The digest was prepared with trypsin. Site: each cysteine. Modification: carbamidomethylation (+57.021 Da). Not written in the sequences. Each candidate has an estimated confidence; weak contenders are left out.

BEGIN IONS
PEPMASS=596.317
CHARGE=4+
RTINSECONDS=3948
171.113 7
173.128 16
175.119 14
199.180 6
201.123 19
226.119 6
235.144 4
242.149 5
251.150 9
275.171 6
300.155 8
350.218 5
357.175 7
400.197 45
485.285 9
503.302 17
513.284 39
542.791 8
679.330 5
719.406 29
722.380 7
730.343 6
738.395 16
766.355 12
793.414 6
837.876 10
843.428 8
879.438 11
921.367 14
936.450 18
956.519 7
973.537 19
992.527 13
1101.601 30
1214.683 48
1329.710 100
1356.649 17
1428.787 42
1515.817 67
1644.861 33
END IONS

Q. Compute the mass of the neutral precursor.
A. It is 2381.239 Da, since (m/z − 1.00728) × 4 gives that value.

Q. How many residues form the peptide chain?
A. Residue count: 20.

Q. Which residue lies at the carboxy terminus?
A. R (arginine).

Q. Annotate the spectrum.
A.
175.119 → y_1
226.119 → int. PQ
235.144 → a_2
242.149 → int. IQ
251.150 → int. HL
350.218 → int. VHL
357.175 → int. DIQ
400.197 → b_3
485.285 → a_4
503.302 → y_4
513.284 → b_4
542.791 → y_9-NH3++
730.343 → y_6-NH3
738.395 → b_6
843.428 → y_7-NH3
936.450 → b_8-H2O
956.519 → y_8-NH3
973.537 → y_8
1101.601 → y_9
1214.683 → y_10
1329.710 → y_11
1428.787 → y_12
1515.817 → y_13
1644.861 → y_14

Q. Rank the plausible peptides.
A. YVHLPQESVDIQLLEDATRR, probability 99%

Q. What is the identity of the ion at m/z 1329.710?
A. The ion y_11 gives the peak at m/z 1329.710; it corresponds to the last 11 residues (DIQLLEDATRR), charge 1+.

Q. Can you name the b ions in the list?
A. b3, b4 and b6.